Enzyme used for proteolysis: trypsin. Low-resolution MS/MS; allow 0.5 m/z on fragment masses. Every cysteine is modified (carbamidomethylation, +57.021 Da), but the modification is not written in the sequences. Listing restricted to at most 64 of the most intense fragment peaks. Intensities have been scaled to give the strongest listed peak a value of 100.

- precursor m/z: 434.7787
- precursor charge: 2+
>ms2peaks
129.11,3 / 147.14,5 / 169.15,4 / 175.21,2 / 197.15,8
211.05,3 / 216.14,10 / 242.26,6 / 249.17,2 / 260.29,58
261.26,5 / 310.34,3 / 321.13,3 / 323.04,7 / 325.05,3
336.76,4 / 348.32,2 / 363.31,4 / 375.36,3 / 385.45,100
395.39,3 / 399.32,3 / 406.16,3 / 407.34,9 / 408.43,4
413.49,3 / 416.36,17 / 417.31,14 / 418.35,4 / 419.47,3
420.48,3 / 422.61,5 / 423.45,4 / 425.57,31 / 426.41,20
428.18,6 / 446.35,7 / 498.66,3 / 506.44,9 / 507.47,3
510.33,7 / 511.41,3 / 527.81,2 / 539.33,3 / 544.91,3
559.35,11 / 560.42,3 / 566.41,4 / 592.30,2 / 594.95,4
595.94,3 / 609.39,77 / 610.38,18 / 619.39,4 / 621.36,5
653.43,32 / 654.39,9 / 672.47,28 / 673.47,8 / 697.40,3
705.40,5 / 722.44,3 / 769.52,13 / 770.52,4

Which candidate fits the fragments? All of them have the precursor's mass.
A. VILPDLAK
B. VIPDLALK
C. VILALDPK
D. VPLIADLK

D fits best.

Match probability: 0.99
Labelled peaks: 385.45 = y7++ | 609.39 = b6 | 260.29 = y2 | 425.57 = p-H2O++ | 672.47 = y6 | 610.38 = b6 M+1 | 769.52 = y7 | 559.35 = y5 | 673.47 = y6 M+1 | 197.15 = b2 | 446.35 = y4 | 242.26 = y2-H2O | 147.14 = y1 | 169.15 = a2 | 770.52 = y7 M+1 | 722.44 = b7 | 129.11 = y1-H2O | 395.39 = a4 | 375.36 = y3 | 560.42 = y5 M+1 | 310.34 = b3